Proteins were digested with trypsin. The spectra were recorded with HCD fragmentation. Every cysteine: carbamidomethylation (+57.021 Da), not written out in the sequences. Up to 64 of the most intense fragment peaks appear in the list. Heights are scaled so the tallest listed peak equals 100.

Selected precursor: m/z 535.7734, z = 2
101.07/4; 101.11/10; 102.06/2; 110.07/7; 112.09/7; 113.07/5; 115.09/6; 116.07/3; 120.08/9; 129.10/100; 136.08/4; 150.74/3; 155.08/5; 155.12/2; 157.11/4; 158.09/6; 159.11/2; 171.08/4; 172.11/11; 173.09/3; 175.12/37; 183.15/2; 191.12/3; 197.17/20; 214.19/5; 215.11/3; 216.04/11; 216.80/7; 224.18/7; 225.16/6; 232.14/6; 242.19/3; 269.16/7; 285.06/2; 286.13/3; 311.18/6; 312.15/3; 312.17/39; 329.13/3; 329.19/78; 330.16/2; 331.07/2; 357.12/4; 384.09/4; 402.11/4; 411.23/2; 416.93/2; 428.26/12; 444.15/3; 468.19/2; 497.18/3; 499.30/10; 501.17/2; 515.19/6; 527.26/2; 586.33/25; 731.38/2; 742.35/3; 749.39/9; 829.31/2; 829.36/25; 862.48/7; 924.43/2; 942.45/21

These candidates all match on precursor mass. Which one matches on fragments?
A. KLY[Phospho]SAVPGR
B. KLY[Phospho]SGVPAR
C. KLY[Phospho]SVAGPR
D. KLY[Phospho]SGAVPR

Answer A: KLY[Phospho]SAVPGR.

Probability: 99%
Identified fragments: 175.12 is y1, 232.14 is y2, 329.19 is y3, 428.26 is y4, 499.30 is y5, 586.33 is y6, 829.36 is y7, 942.45 is y8, 242.19 is b2, 742.35 is b6, 157.11 is y1-H2O, 158.09 is y1-NH3, 215.11 is y2-NH3, 311.18 is y3-H2O, 312.17 is y3-NH3, 411.23 is y4-NH3, 924.43 is y8-H2O, 224.18 is b2-H2O, 225.16 is b2-NH3, 468.19 is b3-NH3, 101.11 is a1, 214.19 is a2, 527.26 is p-NH3^2, 155.08 is internal PG, 329.13 is internal LY[Phospho]-CO, 331.07 is internal Y[Phospho]S, 357.12 is internal LY[Phospho], 384.09 is internal Y[Phospho]SA-H2O, 402.11 is internal Y[Phospho]SA, 444.15 is internal LY[Phospho]S, 501.17 is internal Y[Phospho]SAV, 515.19 is internal LY[Phospho]SA, 112.09 is imm R-NH3, 136.08 is imm Y, 216.04 is imm Y(ph)